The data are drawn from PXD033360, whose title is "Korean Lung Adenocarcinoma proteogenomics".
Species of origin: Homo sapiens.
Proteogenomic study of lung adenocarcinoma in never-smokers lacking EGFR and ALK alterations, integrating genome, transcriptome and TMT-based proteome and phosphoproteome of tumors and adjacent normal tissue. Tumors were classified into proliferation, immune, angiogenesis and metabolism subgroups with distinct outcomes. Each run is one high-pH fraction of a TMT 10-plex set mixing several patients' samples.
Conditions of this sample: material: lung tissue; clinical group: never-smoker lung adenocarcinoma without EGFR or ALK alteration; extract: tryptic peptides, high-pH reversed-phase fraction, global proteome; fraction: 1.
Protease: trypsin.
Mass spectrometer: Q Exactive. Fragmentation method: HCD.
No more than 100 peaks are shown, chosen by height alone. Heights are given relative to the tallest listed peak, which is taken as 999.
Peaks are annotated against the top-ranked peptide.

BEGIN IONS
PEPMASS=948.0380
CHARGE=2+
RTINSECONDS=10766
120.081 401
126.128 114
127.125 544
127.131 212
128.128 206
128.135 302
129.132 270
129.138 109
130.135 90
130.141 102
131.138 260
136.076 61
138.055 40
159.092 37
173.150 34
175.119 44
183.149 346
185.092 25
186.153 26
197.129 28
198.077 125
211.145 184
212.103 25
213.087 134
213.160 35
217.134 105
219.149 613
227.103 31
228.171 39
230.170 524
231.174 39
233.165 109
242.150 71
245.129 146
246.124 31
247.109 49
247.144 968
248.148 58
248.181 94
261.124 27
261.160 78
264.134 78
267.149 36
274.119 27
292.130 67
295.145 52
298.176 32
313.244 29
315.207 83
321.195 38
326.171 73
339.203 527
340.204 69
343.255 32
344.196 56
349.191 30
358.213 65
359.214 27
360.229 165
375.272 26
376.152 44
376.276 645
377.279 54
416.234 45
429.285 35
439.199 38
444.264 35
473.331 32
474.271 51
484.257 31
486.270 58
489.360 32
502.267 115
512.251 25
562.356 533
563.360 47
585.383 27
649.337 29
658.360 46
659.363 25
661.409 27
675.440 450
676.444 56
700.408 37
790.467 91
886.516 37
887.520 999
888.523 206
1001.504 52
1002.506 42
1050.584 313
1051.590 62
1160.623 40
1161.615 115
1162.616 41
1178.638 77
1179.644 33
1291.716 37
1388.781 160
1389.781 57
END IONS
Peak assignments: 887.520 y5+ | 247.144 b2+ | 376.276 y1+ | 219.149 a2+ | 127.125 reporter ion | 562.356 y2+ | 339.203 PIQ internal | 230.170 intact tag | 675.440 y3+ | 120.081 F immonium | 183.149 PI-CO internal | 1050.584 y6+ | 128.135 reporter ion | 129.132 reporter ion | 131.138 reporter ion | 127.131 reporter ion | 888.523 y5+ iso1 | 128.128 reporter ion | 211.145 PI internal | 360.229 b3+ | 1388.781 y9+ | 245.129 FP internal | 213.087 PD internal | 1161.615 y7-NH3+ | 502.267 PIQY internal | 126.128 reporter ion | 129.138 reporter ion | 233.165 IF-CO internal | 217.134 FP-CO internal | 130.141 reporter ion | 790.467 y4+ | 130.135 reporter ion | 261.160 IF internal | 264.134 QY-CO internal | 1178.638 y7+ | 326.171 PDI internal | 242.150 IQ internal | 340.204 PIQ internal iso1 | 292.130 QY internal | 358.213 IFP internal | 1051.590 y6+ iso1 | 136.076 Y immonium | 486.270 FPIQ internal | 248.148 b2+ iso1 | 1389.781 y9+ iso1 | 676.444 y3+ iso1 | 377.279 y1+ iso1 | 563.360 y2+ iso1 | 376.152 YPD internal | 1162.616 y7-NH3+ iso1 | 1160.623 y7-H2O+ | 231.174 intact tag iso1 | 1291.716 y8+ | 159.092 W immonium | 213.160 VI internal | 1179.644 y7+ iso1 | 261.124 YP internal | 359.214 IFP internal iso1 | 185.092 PD-CO internal | 512.251 PDIW internal
Top candidate: FVIFPIQYPDIWK(+229.16)
Est. probability: 0.99
Chemical formula: C94[13C]4H140N17[15N]O20
Theoretical neutral mass: 1894.0596 Da
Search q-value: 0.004
Taxon: Homo sapiens
Stretches of unproven order: F1-V2